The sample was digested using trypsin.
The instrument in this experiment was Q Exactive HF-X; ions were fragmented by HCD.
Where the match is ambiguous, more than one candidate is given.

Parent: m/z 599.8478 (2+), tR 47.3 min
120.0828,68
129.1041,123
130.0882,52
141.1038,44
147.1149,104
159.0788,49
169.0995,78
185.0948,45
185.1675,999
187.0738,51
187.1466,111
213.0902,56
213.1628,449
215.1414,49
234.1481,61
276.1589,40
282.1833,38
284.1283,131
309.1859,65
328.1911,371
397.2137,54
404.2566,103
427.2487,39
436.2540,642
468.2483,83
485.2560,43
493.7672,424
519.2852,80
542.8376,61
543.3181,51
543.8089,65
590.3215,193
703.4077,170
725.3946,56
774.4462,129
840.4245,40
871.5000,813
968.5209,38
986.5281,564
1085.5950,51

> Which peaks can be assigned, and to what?
a2 = 185.1675; y8 = 871.5000; y8++ = 436.2540; y9 = 986.5281; b2 = 213.1628; y9++ = 493.7672; b3 = 328.1911; y5 = 590.3215; y6 = 703.4077; internal DPA = 284.1283; y7 = 774.4462; y1-H2O = 129.1041; y1 = 147.1149; y3 = 404.2566; internal PALAD = 468.2483; y4 = 519.2852; internal PA = 169.0995; internal DP = 213.0902; internal DPAL = 397.2137; y1-NH3 = 130.0882; internal AD = 187.0738; y10 = 1085.5950; internal AD-CO = 159.0788; internal DP-CO = 185.0948; internal PA-CO = 141.1038; y9-NH3++ = 485.2560; y2 = 276.1589; y8-H2O++ = 427.2487; y9-H2O = 968.5209; internal PAL = 282.1833

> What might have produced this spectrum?
LVDPALADKEK
Estimated probability: 0.99

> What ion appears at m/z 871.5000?
The peak at m/z 871.5000 is y8: the last 8 residues (PALADKEK), charge 1+.